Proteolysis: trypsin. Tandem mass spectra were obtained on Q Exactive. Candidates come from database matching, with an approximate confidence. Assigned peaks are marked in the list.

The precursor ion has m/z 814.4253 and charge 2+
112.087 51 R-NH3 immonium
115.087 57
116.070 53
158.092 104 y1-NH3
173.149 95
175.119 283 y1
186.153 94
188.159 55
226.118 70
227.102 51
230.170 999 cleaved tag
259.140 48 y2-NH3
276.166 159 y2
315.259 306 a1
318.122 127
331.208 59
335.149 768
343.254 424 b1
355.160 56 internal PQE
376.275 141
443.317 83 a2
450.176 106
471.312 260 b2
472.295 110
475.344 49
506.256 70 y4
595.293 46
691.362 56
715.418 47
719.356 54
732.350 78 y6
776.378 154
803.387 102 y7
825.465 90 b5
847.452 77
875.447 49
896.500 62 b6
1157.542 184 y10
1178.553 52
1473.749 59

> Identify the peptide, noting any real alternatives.
(+229.16)-LQPQEAPETETR (almost certain)

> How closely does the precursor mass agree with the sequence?
Theoretical m/z 814.4281; mass error -3.4 ppm.

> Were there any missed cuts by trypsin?
There are none.

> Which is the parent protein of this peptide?
Tonsoku-like protein (TONSL, Q96HA7), residues 444 to 455.